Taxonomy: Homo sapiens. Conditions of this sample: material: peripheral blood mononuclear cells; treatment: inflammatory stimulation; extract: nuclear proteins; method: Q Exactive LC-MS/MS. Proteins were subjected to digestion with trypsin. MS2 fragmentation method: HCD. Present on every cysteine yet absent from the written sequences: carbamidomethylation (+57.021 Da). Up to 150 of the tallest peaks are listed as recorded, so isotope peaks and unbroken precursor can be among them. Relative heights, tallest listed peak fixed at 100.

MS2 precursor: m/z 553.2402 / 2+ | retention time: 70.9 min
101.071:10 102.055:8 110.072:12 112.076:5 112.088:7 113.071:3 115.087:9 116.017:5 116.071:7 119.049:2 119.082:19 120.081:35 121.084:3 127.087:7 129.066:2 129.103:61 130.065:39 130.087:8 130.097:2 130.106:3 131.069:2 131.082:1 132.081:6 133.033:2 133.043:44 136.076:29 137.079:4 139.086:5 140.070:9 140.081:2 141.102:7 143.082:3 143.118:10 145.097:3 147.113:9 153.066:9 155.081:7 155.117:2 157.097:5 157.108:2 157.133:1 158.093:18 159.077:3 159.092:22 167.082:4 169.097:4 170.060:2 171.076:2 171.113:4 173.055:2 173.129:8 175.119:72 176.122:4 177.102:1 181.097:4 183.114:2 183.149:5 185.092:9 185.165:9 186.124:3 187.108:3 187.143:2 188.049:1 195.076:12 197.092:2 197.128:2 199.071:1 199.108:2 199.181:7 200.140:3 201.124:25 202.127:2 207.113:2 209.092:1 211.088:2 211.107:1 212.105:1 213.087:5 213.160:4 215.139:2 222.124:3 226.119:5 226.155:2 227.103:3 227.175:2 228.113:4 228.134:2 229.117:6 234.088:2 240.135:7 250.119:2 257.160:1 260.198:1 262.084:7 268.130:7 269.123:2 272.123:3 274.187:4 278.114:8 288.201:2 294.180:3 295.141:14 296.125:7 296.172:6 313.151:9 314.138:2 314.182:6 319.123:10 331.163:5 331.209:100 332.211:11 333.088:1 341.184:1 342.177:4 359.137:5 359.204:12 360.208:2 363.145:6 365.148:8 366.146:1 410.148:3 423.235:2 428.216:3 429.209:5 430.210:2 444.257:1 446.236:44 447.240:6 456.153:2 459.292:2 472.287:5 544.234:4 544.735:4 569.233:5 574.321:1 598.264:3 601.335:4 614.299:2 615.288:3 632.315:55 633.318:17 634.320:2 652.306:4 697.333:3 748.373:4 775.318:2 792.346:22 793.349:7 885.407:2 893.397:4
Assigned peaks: 175.119 y1; 274.187 y2; 331.209 y3; 446.236 y4; 632.315 y5; 792.346 y6; 893.397 y7; 213.087 b2; 314.138 b3; 157.108 y1-H2O; 158.093 y1-NH3; 257.160 y2-NH3; 314.182 y3-NH3; 429.209 y4-NH3; 614.299 y5-H2O; 615.288 y5-NH3; 775.318 y6-NH3; 195.076 b2-H2O; 296.125 b3-H2O; 456.153 b4-H2O; 185.092 a2; 544.234 precursor-H2O 2+; 272.123 int. DGV; 359.137 int. WDG; 101.071 imm Q; 112.088 imm R-NH3; 133.043 imm C(cam); 159.092 imm W; 176.122 y1 M+1; 332.211 y3 M+1; 430.210 y4-NH3 M+1; 447.240 y4 M+1; 544.735 precursor-H2O 2+ M+1; 633.318 y5 M+1; 634.320 y5 M+2; 793.349 y6 M+1
Suggested sequence: (-17.03)-QTTCWDGVR
Assignment confidence: 99%
Modifications: cyclisation to pyroglutamate on the N-terminus
Monoisotopic mass: 1104.4658 Da
Mass error: +0.0 ppm
Matched intensity: 45%
Bond coverage: 7 of 8
From protein: Thymocyte nuclear protein 1 (THYN1, Q9P016)
Residues: 86-94
Organism: Homo sapiens
Measured neutral mass: 1104.466 Da
Stretches of unproven order: Q1-T2